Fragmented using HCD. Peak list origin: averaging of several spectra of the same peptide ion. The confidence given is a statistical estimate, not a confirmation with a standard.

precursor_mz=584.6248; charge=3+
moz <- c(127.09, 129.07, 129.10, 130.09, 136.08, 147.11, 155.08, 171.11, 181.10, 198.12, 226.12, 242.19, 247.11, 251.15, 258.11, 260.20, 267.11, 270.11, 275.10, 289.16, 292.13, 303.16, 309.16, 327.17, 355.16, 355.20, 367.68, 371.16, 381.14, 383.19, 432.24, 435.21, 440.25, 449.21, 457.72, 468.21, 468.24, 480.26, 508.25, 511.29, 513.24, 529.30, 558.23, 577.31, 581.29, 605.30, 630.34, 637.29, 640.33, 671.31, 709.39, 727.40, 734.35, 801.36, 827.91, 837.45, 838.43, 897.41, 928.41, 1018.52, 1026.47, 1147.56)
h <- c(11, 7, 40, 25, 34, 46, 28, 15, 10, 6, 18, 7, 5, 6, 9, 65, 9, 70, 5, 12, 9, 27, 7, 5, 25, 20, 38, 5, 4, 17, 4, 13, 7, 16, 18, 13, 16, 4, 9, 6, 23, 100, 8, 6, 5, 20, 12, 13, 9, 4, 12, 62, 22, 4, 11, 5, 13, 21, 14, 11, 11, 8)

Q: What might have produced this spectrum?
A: PGAEIHEYQPTPGDIK
Estimated confidence: 99%

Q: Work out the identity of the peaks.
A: a(2) (127.09), internal GA (129.07), y(1)-H2O (129.10), y(1)-NH3 (130.09), imm Y (136.08), y(1) (147.11), b(2) (155.08), a(3) (198.12), b(3) (226.12), y(2)-H2O (242.19), internal IH (251.15), internal GAE (258.11), y(2) (260.20), internal HE (267.11), internal PGD (270.11), internal YQ (292.13), b(6)++ (303.16), a(4) (327.17), b(4) (355.16), y(7)-H2O++ (355.20), b(7)++ (367.68), internal TPGD (371.16), internal PGDI (383.19), y(4) (432.24), a(5) (440.25), b(8)++ (449.21), internal PTPGD (468.21), b(5) (468.24), y(5)-H2O (511.29), b(9)++ (513.24), y(5) (529.30), internal HEYQ (558.23), a(6) (577.31), internal PTPGDI (581.29), b(6) (605.30), y(6) (630.34), y(7)-H2O (709.39), y(7) (727.40), b(7) (734.35), y(15)++ (827.91), y(8)-H2O (837.45), y(8)-NH3 (838.43), b(8) (897.41), y(9) (1018.52), y(10) (1147.56)

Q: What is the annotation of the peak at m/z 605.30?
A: Ion: b(6). m/z: 605.30. Corresponds to the first 6 residues (PGAEIH), charge 1+.

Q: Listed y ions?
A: y1, y2, y4, y5, y6, y7, y9, y10 and y15.